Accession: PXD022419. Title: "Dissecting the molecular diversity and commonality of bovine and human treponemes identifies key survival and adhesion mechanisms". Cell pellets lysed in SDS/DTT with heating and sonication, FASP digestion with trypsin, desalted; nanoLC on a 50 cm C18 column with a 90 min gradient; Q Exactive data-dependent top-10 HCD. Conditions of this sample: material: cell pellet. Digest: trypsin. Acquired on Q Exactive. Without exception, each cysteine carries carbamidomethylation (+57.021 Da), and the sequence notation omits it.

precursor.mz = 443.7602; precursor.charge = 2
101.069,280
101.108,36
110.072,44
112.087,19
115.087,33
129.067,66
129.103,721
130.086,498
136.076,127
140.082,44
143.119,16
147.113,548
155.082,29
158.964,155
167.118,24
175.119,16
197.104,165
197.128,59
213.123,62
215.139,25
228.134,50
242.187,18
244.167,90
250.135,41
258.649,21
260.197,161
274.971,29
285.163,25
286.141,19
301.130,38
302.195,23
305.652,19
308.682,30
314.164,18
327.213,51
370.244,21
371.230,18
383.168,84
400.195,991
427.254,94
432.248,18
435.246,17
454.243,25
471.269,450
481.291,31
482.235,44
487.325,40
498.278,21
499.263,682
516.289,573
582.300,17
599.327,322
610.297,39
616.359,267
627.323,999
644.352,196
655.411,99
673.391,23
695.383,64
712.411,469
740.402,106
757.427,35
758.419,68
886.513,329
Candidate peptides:
1. GRADVQLK (confident)
PTMs: none
Elemental formula: C37H67N13O12
Calculated mass: 885.5032 Da
Precursor mass error: +3.0 ppm
Backbone bonds with an ion: 5 of 7
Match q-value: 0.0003
Precursor neutral mass: 885.506 Da
Order not shown by the fragments: G1-R2, A3-D4
Fragment assignments: {"627.323": "b6", "400.195": "b4", "129.103": "y1-H2O", "499.263": "b5", "147.113": "y1", "130.086": "y1-NH3", "712.411": "a7", "471.269": "a5", "886.513": "parent", "599.327": "a6", "197.104": "b2-NH3", "260.197": "y2", "740.402": "b7", "244.167": "y4 2+", "383.168": "b4-NH3", "228.134": "internal VQ", "482.235": "b5-NH3", "250.135": "b5 2+", "487.325": "y4", "610.297": "b6-NH3", "101.108": "imm(K)", "673.391": "y6", "370.244": "y3-H2O", "305.652": "b6-NH3 2+", "286.141": "internal ADV", "112.087": "imm(R-NH3)", "371.230": "y3-NH3", "314.164": "b6 2+", "242.187": "y2-H2O", "435.246": "parent-NH3 2+"}